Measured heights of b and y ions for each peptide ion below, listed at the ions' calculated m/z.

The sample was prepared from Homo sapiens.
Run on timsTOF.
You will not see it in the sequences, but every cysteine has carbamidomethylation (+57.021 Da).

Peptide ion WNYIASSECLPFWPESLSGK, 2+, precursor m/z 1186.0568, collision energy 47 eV
301.1295 43 b2
464.1928 61 b3
577.2769 25 b4
620.3250 45 y6
648.3140 40 b5
717.3777 61 y7
735.3461 17 b6
903.4570 24 y8
951.4207 43 b8
1111.4513 26 b9
1147.5782 100 y10
1224.5354 26 b10
1260.6624 29 y11
1468.6566 30 b12
1654.7358 30 b13

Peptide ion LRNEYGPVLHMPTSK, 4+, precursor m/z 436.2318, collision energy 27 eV
335.1925 40 y3
384.2354 51 b3
407.2180 9 y7²⁺
432.2453 22 y4
456.7522 9 y8²⁺
513.2780 100 b4
533.7893 26 y10²⁺
563.2858 29 y5
590.3171 24 b10²⁺
676.3413 21 b5
700.3447 34 y6
704.3637 17 b12²⁺
733.3628 22 b6
813.4287 31 y7
929.4839 26 b8

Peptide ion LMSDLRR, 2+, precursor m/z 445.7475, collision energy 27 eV
245.1318 38 b2
331.2201 100 y2
332.1638 19 b3
444.3041 26 y3
447.1908 36 b4
559.3311 39 y4
560.2748 64 b5
646.3631 30 y5
716.3760 18 b6
777.4036 19 y6